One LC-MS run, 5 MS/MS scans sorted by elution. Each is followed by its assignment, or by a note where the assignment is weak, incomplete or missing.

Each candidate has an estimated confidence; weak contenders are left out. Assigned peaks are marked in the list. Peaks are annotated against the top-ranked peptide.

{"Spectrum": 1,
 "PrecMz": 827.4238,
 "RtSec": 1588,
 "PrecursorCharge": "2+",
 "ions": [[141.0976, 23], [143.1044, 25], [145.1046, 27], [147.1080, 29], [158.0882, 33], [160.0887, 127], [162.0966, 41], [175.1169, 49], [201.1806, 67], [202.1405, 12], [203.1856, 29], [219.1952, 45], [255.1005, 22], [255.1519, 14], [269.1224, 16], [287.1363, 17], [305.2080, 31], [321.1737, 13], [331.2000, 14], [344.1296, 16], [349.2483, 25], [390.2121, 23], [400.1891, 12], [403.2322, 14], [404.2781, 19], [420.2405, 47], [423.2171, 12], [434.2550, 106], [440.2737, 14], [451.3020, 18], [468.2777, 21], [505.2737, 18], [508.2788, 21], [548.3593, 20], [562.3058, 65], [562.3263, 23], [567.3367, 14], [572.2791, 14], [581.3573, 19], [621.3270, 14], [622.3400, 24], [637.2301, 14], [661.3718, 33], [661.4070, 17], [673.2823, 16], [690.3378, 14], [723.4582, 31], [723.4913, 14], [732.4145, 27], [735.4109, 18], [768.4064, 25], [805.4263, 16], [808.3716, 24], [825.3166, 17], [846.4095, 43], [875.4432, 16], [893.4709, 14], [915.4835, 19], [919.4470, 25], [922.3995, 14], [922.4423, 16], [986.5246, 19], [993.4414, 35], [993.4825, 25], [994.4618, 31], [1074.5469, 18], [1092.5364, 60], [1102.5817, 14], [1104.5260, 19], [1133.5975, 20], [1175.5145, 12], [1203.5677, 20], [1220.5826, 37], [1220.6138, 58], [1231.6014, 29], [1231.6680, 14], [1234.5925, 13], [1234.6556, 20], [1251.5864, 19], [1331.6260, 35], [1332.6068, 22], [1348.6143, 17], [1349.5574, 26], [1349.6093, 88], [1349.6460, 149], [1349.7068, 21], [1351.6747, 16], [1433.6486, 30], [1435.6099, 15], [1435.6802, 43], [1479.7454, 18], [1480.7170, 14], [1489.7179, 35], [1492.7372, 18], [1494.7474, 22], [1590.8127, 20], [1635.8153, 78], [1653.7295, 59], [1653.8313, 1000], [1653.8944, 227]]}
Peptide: no peptide assigned

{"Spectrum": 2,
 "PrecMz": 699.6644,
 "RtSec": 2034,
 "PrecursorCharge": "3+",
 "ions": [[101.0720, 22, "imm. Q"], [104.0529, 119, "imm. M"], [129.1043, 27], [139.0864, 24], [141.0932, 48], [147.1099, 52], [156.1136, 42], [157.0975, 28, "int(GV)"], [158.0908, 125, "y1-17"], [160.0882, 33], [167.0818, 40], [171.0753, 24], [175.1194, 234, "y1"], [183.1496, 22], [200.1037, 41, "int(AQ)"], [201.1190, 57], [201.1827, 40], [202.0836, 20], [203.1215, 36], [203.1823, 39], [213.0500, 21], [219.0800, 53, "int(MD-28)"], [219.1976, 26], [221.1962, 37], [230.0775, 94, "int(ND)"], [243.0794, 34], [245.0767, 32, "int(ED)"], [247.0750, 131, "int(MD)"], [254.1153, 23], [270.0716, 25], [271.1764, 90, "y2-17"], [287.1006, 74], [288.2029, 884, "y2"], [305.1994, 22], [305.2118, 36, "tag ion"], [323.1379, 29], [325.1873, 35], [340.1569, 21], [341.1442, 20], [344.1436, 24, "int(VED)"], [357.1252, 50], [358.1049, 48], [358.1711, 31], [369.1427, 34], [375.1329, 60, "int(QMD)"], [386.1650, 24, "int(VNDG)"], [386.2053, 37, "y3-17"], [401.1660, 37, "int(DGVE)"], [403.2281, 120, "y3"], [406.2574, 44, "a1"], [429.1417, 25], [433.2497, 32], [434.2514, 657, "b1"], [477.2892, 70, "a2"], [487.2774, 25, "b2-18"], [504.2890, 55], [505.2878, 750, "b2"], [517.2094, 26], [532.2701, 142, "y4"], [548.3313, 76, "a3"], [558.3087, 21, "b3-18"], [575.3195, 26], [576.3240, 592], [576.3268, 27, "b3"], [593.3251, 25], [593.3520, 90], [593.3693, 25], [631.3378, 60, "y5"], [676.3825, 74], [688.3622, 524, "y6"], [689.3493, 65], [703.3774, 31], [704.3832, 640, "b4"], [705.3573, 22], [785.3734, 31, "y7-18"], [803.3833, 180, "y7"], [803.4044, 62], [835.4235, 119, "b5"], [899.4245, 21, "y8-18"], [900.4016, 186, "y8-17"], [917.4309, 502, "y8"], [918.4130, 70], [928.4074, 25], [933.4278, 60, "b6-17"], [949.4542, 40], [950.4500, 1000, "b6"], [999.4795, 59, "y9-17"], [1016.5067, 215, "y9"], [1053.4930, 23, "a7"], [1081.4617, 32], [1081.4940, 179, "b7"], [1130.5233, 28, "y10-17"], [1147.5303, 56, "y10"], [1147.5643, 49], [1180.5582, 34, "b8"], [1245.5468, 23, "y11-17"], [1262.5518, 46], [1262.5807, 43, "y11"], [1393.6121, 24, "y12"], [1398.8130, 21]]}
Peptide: (itraq8)-EAAQMDMVNDGVEDLR
Match probability: 99%
Mods: an iTRAQ 8-plex tag on the N-terminus; Chemical formula: C78[13C]7H141N24[15N]O32S2; Calculated mass: 2095.9821 Da; Precursor error: -5.1 ppm; Intensity explained: 76%; Source protein: Glutathione S-transferase P 1 (Gstp1, P19157); Residues whose order the peaks leave open: none

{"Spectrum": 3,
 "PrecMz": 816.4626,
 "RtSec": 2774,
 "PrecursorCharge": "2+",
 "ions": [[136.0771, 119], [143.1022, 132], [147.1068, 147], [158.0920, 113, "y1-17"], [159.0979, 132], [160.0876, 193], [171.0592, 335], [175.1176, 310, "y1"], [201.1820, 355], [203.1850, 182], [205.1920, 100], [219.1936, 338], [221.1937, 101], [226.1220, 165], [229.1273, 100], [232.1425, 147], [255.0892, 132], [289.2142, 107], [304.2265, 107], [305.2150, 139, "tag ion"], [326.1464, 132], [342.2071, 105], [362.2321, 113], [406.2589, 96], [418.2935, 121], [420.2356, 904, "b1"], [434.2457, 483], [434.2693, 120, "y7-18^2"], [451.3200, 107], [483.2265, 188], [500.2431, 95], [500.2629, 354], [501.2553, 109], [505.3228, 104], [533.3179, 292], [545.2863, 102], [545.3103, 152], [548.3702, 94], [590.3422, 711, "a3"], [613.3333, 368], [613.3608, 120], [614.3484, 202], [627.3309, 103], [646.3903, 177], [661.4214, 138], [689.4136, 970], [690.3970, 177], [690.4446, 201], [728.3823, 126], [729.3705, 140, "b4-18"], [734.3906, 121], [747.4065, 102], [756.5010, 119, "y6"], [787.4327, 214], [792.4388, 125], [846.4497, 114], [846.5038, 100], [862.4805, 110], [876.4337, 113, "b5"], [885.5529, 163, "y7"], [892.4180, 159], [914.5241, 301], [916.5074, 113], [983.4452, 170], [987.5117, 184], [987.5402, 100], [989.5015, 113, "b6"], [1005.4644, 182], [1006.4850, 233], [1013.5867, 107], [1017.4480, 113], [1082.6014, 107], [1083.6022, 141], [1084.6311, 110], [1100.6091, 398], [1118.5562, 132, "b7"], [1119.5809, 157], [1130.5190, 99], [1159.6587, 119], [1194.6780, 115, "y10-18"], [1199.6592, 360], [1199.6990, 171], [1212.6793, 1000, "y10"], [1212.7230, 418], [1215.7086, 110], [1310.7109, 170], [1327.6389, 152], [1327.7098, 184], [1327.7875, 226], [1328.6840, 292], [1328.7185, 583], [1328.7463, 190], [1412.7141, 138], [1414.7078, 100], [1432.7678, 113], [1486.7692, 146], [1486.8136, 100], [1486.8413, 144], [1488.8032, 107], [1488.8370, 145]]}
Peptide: (itraq8)-DPTEEIEILLR
Match probability: 65%

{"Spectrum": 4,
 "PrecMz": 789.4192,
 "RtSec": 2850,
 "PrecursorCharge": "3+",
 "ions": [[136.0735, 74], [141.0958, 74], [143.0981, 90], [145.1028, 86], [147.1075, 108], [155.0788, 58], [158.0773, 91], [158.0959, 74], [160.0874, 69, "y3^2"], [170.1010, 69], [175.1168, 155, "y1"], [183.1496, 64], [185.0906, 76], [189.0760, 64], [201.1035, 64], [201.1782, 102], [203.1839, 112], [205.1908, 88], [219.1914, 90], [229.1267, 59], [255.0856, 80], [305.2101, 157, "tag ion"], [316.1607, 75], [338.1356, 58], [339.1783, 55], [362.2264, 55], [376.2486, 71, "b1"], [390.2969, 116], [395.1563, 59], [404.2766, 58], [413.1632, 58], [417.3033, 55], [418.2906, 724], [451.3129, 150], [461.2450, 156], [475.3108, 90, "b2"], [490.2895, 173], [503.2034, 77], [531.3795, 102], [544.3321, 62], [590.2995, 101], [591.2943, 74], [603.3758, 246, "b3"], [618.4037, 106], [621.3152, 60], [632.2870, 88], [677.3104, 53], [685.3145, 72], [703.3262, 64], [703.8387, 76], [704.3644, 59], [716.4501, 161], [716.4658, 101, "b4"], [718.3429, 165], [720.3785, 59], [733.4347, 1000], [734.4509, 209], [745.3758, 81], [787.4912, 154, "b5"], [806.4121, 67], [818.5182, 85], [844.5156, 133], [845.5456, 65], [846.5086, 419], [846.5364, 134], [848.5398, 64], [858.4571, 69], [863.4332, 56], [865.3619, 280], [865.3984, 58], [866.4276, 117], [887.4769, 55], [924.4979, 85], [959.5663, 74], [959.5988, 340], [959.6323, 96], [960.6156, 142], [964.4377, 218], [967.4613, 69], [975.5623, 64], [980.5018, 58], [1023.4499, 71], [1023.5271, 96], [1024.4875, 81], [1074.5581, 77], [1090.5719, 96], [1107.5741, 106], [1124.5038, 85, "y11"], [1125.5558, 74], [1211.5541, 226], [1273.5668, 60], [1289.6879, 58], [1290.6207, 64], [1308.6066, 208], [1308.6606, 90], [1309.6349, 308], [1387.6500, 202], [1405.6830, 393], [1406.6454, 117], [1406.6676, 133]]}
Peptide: (itraq8)-AVQLAIQTLFSSSEGNPGSR
Match probability: 30%

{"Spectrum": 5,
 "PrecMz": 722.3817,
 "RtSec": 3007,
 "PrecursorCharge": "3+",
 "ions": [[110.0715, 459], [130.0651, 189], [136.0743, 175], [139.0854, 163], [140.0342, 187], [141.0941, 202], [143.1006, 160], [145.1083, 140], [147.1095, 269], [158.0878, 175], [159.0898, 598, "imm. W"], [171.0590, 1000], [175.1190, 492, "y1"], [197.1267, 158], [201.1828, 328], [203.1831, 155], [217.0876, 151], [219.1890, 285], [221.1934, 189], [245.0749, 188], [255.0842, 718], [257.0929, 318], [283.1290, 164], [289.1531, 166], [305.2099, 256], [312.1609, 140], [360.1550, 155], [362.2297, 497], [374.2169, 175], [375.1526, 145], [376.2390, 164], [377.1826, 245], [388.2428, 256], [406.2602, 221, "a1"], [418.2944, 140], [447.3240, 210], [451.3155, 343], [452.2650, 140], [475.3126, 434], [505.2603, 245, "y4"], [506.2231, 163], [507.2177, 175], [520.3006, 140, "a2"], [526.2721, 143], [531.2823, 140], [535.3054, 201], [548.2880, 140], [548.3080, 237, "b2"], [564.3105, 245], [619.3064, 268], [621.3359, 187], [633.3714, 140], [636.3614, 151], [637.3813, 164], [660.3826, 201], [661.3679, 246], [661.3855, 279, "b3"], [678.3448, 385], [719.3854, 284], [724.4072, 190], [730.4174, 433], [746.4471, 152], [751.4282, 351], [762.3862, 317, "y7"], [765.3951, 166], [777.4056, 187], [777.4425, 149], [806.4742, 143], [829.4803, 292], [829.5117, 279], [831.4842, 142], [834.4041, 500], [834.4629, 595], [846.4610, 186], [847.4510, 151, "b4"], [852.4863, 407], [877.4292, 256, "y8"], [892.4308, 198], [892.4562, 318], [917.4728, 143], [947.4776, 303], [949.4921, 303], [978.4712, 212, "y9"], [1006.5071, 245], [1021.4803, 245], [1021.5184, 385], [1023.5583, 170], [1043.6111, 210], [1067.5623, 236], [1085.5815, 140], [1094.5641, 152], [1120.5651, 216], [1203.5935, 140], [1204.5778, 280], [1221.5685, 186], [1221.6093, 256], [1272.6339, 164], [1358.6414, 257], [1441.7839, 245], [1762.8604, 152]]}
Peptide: (itraq8)-ENLWLNLTDGSILC(cam)GR
Match probability: 90%
Mods: an iTRAQ 8-plex tag on the N-terminus and carbamidomethylation on C14; Chemical formula: C87[13C]7H153N26[15N]O29S; Calculated mass: 2164.1253 Da; Precursor error: -1.0 ppm; Intensity explained: 13%; Source protein: Ubiquitin carboxyl-terminal hydrolase 5 (Usp5, P56399); Residues whose order the peaks leave open: E1-N2, L5-L7, G10-I12, L13-G15

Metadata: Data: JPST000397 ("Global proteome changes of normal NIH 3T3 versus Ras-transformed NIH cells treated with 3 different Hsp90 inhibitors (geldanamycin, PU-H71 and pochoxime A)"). The sample was sourced from Mus musculus. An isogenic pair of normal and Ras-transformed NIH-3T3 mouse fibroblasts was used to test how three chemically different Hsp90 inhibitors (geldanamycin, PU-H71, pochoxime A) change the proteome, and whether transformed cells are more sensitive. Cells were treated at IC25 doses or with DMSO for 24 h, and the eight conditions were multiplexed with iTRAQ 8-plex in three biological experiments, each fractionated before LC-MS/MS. Peptides were produced with trypsin as the protease. Acquisition was done on TripleTOF 5600.